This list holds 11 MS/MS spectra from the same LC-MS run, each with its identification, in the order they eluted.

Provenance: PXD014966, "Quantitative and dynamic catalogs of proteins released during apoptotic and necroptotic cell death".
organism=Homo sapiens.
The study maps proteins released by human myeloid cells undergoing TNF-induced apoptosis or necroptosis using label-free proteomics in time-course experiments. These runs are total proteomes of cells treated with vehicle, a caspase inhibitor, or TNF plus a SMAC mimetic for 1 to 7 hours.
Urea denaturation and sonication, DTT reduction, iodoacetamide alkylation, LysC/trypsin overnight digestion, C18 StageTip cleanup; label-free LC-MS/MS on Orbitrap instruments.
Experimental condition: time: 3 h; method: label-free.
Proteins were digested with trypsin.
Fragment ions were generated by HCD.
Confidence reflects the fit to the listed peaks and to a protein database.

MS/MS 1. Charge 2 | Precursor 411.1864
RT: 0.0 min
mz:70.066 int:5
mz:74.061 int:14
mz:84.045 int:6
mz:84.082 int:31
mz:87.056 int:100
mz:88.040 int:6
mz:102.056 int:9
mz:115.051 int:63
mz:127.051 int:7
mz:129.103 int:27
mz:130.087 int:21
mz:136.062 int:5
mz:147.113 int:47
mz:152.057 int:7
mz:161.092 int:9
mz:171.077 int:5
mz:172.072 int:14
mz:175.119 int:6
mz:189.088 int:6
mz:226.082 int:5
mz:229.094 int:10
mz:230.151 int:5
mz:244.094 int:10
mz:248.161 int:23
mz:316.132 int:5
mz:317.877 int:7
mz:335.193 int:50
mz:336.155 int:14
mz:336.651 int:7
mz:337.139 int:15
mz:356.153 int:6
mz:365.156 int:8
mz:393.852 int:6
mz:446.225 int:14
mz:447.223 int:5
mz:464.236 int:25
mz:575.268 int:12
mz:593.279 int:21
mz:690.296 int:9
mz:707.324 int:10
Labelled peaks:
147.11 → y1
248.16 → y2
335.19 → y3
464.24 → y4
593.28 → y5
707.32 → y6
115.05 → b2
229.09 → b3
129.10 → y1-H2O
130.09 → y1-NH3
230.15 → y2-H2O
446.23 → y4-H2O
575.27 → y5-H2O
690.30 → y6-NH3
87.06 → a2
161.09 → internal-ST-CO
171.08 → internal-ST-H2O
172.07 → internal-GN
189.09 → internal-ST
226.08 → internal-NE-H2O
244.09 → internal-NE
74.06 → immonium T
84.05 → immonium E-H2O
84.08 → immonium K-NH3
102.06 → immonium E
Candidate: GGNEESTK - 99%
Molecular formula: C31H52N10O16
Measured neutral mass: 820.358 Da

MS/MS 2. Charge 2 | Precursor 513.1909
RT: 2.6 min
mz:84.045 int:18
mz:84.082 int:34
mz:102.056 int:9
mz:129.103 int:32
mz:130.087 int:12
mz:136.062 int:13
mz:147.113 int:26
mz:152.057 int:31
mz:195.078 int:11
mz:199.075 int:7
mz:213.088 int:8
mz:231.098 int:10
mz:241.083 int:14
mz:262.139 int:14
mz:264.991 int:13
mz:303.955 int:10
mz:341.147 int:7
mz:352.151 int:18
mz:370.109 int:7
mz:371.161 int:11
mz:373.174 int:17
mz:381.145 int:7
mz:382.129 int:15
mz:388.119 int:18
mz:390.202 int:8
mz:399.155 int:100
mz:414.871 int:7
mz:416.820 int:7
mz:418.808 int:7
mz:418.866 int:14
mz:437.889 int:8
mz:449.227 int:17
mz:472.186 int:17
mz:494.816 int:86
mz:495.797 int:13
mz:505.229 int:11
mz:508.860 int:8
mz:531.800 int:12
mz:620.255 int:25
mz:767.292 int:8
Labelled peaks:
147.11 → y1
262.14 → y2
390.20 → y3
505.23 → y4
620.26 → y5
767.29 → y6
129.10 → y1-H2O
130.09 → y1-NH3
373.17 → y3-NH3
241.08 → b2-H2O
388.12 → b3-H2O
102.06 → a1
231.10 → a2
84.05 → immonium E-H2O
84.08 → immonium K-NH3
Candidate: EEM[Oxidation]DDQDK - 99%
Molecular formula: C38H60N10O21S
Measured neutral mass: 1024.367 Da

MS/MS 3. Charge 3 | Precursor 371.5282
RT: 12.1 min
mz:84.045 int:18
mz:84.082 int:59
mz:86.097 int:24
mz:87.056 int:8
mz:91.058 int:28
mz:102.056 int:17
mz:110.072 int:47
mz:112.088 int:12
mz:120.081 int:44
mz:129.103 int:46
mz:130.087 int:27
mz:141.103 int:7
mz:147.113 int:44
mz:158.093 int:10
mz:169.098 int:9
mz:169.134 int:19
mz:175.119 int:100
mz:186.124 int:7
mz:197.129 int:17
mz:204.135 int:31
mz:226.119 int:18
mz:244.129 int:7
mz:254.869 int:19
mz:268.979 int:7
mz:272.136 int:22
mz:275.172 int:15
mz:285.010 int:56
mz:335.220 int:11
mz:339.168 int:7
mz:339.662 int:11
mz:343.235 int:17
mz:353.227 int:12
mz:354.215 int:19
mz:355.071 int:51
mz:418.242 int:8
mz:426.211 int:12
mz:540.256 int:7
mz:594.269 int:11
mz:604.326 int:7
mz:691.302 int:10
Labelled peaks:
147.11 → y1
343.24 → y3
272.14 → b2
426.21 → b4
540.26 → b5
129.10 → y1-H2O
130.09 → y1-NH3
84.05 → immonium E-H2O
84.08 → immonium K-NH3
87.06 → immonium N
102.06 → immonium E
112.09 → immonium R-NH3
Candidate: RDPGNTEPVK - 90%
Molecular formula: C46H77N15O17
Measured neutral mass: 1111.563 Da

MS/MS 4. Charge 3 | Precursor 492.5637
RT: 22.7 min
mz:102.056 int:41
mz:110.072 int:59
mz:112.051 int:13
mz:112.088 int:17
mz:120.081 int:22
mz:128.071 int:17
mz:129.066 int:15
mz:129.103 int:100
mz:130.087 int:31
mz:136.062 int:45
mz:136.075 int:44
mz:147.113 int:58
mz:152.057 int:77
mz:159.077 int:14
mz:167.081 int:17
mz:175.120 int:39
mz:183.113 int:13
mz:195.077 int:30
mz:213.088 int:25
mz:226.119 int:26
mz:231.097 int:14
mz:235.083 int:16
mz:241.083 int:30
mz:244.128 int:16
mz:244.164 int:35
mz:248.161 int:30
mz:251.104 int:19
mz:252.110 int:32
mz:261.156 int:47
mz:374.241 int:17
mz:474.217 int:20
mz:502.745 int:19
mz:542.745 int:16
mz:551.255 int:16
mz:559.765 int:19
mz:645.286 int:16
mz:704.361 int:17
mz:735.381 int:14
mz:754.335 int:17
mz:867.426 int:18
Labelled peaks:
147.11 → y1
261.16 → y2
374.24 → y3
704.36 → y6
867.43 → y7
502.75 → y8++
559.77 → y9++
129.10 → y1-H2O
130.09 → y1-NH3
244.13 → y2-NH3
551.26 → y9-NH3++
241.08 → b2-H2O
102.06 → a1
231.10 → a2
110.07 → immonium H
136.08 → immonium Y
Candidate: EEVNHYSNEINK - 99%
Molecular formula: C62H94N18O24
Measured neutral mass: 1474.669 Da

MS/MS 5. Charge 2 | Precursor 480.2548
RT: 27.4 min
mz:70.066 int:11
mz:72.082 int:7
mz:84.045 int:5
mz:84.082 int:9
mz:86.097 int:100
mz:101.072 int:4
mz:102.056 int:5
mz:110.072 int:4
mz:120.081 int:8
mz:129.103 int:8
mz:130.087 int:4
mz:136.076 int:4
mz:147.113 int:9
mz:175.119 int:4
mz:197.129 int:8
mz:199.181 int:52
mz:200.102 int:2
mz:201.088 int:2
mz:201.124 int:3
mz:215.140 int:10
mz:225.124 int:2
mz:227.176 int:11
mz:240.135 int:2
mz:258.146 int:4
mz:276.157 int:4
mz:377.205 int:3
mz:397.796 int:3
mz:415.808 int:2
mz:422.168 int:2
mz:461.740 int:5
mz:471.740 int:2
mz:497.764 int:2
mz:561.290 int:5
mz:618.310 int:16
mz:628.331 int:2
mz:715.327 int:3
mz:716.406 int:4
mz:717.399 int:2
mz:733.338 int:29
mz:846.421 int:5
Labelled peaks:
147.11 → y1
276.16 → y2
377.21 → y3
561.29 → y5
618.31 → y6
733.34 → y7
846.42 → y8
227.18 → b2
129.10 → y1-H2O
130.09 → y1-NH3
258.15 → y2-H2O
715.33 → y7-H2O
199.18 → a2
471.74 → parent-NH3++
70.07 → immonium P
84.05 → immonium E-H2O
84.08 → immonium K-NH3
86.10 → immonium L/I
102.06 → immonium E
Candidate: LLDGPSTEK - 99%
Molecular formula: C41H70N10O16
Measured neutral mass: 958.495 Da

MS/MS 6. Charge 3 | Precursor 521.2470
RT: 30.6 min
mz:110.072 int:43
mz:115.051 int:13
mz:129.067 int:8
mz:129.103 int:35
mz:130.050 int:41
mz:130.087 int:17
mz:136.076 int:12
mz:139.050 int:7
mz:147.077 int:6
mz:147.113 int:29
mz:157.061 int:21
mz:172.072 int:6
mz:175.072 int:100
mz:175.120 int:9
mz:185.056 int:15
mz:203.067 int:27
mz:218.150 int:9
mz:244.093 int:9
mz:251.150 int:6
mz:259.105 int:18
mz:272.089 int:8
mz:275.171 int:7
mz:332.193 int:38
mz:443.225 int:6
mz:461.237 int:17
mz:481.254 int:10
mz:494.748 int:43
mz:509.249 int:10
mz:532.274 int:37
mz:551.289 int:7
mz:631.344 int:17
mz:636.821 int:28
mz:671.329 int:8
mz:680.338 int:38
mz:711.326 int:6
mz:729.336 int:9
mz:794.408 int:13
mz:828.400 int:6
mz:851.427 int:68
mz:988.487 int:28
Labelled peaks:
147.11 → y1
218.15 → y2
275.17 → y3
332.19 → y4
461.24 → y5
532.27 → y6
631.34 → y7
794.41 → y8
851.43 → y9
988.49 → y10
494.75 → y10++
551.29 → y11++
636.82 → y13++
680.34 → y14++
203.07 → b2
129.10 → y1-H2O
130.09 → y1-NH3
443.23 → y5-H2O
671.33 → y14-H2O++
185.06 → b2-H2O
272.09 → b3-H2O
175.07 → a2
115.05 → internal-GG
129.07 → internal-GA
172.07 → internal-GN
244.09 → internal-EGG
251.15 → internal-LH
259.11 → internal-SGN
110.07 → immonium H
136.08 → immonium Y
Candidate: DSSGNLHGYVAEGGAK - 99%
Molecular formula: C65H100N20O25
Measured neutral mass: 1560.719 Da

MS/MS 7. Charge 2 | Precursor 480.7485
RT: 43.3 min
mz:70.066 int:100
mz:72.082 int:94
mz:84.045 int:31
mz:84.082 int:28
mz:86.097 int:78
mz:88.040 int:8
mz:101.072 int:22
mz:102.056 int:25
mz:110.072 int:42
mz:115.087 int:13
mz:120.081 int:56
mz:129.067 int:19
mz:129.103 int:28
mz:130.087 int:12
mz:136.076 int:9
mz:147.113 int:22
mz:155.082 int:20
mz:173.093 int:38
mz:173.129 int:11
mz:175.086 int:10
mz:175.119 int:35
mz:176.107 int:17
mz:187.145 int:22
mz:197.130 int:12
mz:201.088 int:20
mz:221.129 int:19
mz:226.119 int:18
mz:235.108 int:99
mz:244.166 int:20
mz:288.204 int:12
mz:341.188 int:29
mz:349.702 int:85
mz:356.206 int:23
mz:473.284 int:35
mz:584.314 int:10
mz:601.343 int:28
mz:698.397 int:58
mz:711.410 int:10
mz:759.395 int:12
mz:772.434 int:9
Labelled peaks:
175.12 → y1
288.20 → y2
473.28 → y4
601.34 → y5
698.40 → y6
349.70 → y6++
584.31 → y5-NH3
341.19 → y6-NH3++
88.04 → a1
235.11 → a2
226.12 → internal-PQ
70.07 → immonium P
84.05 → immonium Q-NH3
86.10 → immonium L/I
101.07 → immonium Q
120.08 → immonium F
Candidate: DFPQNAIR - 99%
Molecular formula: C42H65N13O13
Measured neutral mass: 959.482 Da

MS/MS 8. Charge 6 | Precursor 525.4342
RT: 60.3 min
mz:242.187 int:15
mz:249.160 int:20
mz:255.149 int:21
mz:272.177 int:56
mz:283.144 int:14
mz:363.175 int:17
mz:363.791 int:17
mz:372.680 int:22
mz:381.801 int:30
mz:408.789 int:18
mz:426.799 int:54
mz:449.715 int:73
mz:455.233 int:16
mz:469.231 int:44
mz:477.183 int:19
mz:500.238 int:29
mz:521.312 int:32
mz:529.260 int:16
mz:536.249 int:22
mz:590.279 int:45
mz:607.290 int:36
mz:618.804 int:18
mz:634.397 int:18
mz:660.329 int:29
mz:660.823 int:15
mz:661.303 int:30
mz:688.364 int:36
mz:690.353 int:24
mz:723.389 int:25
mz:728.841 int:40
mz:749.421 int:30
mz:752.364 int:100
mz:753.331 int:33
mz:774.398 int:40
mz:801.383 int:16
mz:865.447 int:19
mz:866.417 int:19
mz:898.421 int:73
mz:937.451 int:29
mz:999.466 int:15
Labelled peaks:
536.25 → y4
607.29 → y5
372.68 → y6++
801.38 → y7
898.42 → y8
449.72 → y8++
999.47 → y9
500.24 → y9++
728.84 → y13++
661.30 → b6
774.40 → b7
937.45 → b8
469.23 → b8++
618.80 → b11++
660.33 → b12-H2O++
242.19 → internal-LK
477.18 → internal-SDHH
Candidate: ALSDHHIYLEGTLLKPNM[Oxidation]VTPGHAC[Carbamidomethyl]TQK - 90%
Molecular formula: C137H219N39O42S2
Measured neutral mass: 3146.562 Da

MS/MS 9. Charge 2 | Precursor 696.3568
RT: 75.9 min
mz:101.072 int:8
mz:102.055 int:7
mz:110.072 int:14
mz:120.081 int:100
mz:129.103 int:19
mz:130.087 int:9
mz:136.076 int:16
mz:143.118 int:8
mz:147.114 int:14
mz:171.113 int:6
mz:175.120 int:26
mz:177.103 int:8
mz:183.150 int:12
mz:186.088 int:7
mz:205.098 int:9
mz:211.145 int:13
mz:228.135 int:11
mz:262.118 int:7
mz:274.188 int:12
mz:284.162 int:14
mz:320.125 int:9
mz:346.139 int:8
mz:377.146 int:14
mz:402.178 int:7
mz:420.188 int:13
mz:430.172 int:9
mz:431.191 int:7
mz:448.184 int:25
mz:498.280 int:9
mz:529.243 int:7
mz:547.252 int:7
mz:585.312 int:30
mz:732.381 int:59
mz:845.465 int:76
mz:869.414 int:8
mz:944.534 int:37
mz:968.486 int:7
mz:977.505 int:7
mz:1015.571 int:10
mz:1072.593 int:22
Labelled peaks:
175.12 → y1
274.19 → y2
498.28 → y4
585.31 → y5
732.38 → y6
845.47 → y7
944.53 → y8
1015.57 → y9
1072.59 → y10
320.13 → b3
377.15 → b4
448.18 → b5
547.25 → b6
430.17 → b5-H2O
529.24 → b6-H2O
420.19 → a5
143.12 → internal-AV-CO
171.11 → internal-AV
177.10 → internal-GF-CO
205.10 → internal-GF
228.14 → internal-GAV
262.12 → internal-GFG
110.07 → immonium H
120.08 → immonium F
Candidate: DGFGAVLFSSHVR - 99%
Molecular formula: C63H94N18O18
Measured neutral mass: 1390.699 Da

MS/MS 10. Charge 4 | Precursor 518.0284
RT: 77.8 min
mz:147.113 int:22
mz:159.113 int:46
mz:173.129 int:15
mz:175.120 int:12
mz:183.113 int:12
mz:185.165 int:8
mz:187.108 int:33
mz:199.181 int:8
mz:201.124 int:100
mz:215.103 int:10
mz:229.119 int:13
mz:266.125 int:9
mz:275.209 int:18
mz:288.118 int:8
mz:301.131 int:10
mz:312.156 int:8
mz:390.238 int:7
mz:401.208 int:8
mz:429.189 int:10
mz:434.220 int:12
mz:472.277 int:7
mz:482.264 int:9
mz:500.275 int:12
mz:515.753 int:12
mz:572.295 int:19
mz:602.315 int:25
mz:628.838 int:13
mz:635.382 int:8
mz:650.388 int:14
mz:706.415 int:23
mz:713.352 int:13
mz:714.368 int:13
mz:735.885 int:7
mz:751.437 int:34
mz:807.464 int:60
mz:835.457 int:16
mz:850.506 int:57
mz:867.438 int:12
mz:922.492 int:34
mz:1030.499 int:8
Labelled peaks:
147.11 → y1
275.21 → y2
390.24 → y3
602.32 → y5
867.44 → y7
434.22 → y7++
1030.50 → y8
515.75 → y8++
572.30 → y9++
628.84 → y10++
735.89 → y12++
201.12 → b2
500.28 → b5
714.37 → b7
187.11 → y3-NH3++
713.35 → y6-NH3
183.11 → b2-H2O
312.16 → b3-H2O
482.26 → b5-H2O
173.13 → a2
472.28 → a5
215.10 → internal-VD
266.13 → internal-HQ
288.12 → internal-TEG
301.13 → internal-YH
429.19 → internal-YHQ
Candidate: VTEGLVDVILYHQPDDKK - 99%
Molecular formula: C93H149N23O30
Measured neutral mass: 2068.084 Da

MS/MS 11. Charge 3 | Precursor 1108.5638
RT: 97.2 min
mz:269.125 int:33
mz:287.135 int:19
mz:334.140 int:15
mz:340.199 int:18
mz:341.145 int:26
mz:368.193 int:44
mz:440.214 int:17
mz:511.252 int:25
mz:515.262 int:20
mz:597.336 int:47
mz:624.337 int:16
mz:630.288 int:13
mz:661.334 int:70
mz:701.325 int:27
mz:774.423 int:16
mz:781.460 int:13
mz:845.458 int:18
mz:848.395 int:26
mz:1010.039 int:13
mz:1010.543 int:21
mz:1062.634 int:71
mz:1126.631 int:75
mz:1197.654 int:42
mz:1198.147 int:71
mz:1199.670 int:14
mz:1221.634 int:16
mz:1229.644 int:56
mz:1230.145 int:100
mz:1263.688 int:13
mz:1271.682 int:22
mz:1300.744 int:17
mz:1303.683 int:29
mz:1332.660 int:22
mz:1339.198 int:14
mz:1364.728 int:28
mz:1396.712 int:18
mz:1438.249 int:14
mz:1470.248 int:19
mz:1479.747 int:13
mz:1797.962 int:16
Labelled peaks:
661.33 → y5
774.42 → y6
845.46 → y7
1126.63 → y10
1263.69 → y11
1364.73 → y12
1010.04 → y18++
1229.64 → y22++
287.14 → b4
597.34 → y5-CH4SO
781.46 → y7-CH4SO
1062.63 → y10-CH4SO
1300.74 → y12-CH4SO
269.13 → b4-H2O
368.19 → b5-H2O
515.26 → b6-H2O
630.29 → b7-H2O
701.33 → b8-H2O
848.40 → b9-H2O
334.14 → internal-FDA
341.15 → internal-PDQ
440.21 → internal-PDQV
511.25 → internal-PDQVA
624.34 → internal-PDQVAI
1010.54 → y18++ isotope
1230.15 → y22++ isotope
Candidate: GAGTVFDAFPDQVAIQLNDTHPALAIPELM[Oxidation]R - 90%
Molecular formula: C148H231N39O46S
Measured neutral mass: 3322.670 Da